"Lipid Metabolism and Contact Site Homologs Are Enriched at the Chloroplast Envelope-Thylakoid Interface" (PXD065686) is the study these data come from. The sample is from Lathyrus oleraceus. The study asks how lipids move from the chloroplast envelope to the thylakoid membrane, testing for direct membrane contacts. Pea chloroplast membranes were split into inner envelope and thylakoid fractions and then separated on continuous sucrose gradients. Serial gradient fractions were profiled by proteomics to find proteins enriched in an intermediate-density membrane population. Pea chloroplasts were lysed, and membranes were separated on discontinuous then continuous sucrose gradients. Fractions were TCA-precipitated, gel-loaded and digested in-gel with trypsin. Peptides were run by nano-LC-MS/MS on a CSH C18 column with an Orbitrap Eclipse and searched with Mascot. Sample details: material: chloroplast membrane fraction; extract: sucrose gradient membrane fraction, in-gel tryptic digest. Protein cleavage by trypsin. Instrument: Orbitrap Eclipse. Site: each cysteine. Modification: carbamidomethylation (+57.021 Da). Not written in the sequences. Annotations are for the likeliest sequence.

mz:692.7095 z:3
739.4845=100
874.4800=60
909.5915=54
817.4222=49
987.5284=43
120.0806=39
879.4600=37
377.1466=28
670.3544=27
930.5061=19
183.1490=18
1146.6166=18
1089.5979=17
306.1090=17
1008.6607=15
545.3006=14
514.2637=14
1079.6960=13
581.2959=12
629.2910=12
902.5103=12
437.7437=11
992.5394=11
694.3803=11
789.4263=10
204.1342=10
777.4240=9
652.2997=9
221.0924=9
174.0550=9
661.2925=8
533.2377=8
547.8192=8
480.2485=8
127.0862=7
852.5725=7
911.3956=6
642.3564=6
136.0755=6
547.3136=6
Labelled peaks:
204.1342	y2 +GK
480.2485	y4 +FE
581.2959	y5 +T
694.3803	y6 +L
879.4600	y8 +GQ
992.5394	y9 +I
1089.5979	y10 +P
545.3006	y10++
1146.6166	y11 +G
514.2637	b4
670.3544	b6 +GV
817.4222	b7 +F
930.5061	b8 +L
987.5284	b9 +G
127.0862	b2-NH3++
642.3564	a6
789.4263	a7
902.5103	a8
120.0806	Imm-F
Assignment: RIEN(deam)GVFLGPIGQLTFEGK, 95%
Modified residues: deamidation on N4; Molecular formula: C95H150N24O28; Mass error: +0.7 ppm; Intensity explained: 47%; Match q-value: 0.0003; Neutral mass: 2075.107 Da; Order taken from the database: R1-N4, G5-V6, G12-Q13, F16-E17, G18-K19